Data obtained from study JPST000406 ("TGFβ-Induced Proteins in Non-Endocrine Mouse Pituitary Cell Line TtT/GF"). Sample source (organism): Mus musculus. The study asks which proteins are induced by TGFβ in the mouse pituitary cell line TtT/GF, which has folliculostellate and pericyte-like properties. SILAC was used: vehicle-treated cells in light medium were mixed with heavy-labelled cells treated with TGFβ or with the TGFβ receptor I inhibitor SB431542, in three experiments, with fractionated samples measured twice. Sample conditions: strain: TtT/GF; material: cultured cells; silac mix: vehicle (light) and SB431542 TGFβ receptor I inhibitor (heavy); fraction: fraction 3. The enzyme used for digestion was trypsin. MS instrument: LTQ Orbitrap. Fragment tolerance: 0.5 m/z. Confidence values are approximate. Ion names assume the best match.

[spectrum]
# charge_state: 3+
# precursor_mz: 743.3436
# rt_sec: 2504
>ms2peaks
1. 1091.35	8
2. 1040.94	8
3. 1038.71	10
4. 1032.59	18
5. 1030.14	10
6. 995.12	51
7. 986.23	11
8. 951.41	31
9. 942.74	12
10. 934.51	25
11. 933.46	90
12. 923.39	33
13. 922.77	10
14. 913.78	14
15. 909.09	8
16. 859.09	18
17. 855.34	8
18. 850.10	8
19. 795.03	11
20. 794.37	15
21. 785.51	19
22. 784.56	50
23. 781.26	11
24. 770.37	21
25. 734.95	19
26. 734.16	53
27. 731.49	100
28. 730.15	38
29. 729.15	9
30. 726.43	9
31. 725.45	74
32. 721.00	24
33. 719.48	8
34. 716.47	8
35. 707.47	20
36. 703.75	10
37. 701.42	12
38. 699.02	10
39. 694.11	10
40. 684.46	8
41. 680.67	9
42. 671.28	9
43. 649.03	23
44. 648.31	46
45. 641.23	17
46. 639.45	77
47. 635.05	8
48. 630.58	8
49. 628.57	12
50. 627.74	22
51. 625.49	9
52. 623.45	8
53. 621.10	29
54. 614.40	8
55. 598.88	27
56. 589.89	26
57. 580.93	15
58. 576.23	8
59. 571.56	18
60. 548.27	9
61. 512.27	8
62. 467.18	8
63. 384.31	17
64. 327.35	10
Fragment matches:
y3 327.35
y4 384.31
y5 512.27
y6 641.23
y7 770.37
y8 933.46
y9 1032.59
b8 781.26
b10++ 548.27
b11++ 598.88
b12++ 648.31
b13++ 730.15
b14++ 794.37
b15++ 859.09
b16++ 923.39
b17++ 951.41
b18++ 995.12
b19++ 1038.71
y6-H2O 623.45
b11-H2O++ 589.89
b12-H2O++ 639.45
b13-H2O++ 721.00
b15-H2O++ 850.10
y8 isotope 934.51
Sequences that fit:
1. VAHSDDGVQWTVYEEQGSSK[+6.0201] - 99%
Modifications: a heavy SILAC label on K20; Molecular formula: C89[13C]6H140N26O36; Calculated monoisotopic mass: 2227.0125 Da; Share of listed intensity explained: 48%; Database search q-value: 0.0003; Taxon: Mus musculus; Order taken from the database: V1-V8, Q9-W10